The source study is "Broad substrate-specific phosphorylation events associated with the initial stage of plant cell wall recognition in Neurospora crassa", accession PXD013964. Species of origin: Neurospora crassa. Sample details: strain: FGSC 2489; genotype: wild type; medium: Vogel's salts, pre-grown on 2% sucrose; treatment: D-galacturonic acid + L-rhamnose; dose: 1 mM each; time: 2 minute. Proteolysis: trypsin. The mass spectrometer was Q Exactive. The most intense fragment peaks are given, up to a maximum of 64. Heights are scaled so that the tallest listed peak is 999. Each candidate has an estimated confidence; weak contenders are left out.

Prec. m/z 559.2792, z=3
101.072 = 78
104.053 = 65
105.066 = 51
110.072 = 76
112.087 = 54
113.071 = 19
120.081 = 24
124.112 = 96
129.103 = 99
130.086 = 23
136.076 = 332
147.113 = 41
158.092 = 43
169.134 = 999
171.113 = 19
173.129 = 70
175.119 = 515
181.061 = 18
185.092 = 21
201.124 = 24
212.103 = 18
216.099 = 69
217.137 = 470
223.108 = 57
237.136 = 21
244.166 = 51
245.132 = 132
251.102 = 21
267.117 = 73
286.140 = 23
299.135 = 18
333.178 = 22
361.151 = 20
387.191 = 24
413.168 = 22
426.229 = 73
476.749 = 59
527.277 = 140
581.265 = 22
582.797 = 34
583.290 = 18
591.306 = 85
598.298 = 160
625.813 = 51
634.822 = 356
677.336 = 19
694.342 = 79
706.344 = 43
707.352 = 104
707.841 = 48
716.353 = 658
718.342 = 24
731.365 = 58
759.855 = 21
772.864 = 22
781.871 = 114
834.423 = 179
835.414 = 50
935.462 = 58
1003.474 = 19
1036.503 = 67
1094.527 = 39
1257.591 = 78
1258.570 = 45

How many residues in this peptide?
15 residues.

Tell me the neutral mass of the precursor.
1674.816 Da, where the mass equals 3 times (m/z − 1.00728).

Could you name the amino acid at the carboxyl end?
R (arginine).

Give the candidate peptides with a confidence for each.
LMYSQTTPRPGGPDR - 0.99

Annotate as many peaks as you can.
- y13++, 716.353
- y1, 175.119
- a2, 217.137
- y12++, 634.822
- immonium Y, 136.076
- y8-NH3, 834.423
- y6, 598.298
- y10++, 527.277
- b2, 245.132
- y14++, 781.871
- y13-H2O++, 707.352
- y11++, 591.306
- immonium Q, 101.072
- y8++, 426.229
- int(SQ), 216.099
- immonium M, 104.053
- y9++, 476.749
- y9-NH3, 935.462
- int(YS-CO), 223.108
- immonium R-NH3, 112.087
- y12-H2O++, 625.813
- y13-NH3++, 707.841
- y1-NH3, 158.092
- y11-NH3++, 582.797
- y6-NH3, 581.265
- y14-H2O++, 772.864
- int(YS), 251.102
- int(PGG), 212.103

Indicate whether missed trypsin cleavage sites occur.
There are none.

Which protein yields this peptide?
Protein kinase C-like (NCU06544, P87253), residues 648 to 662.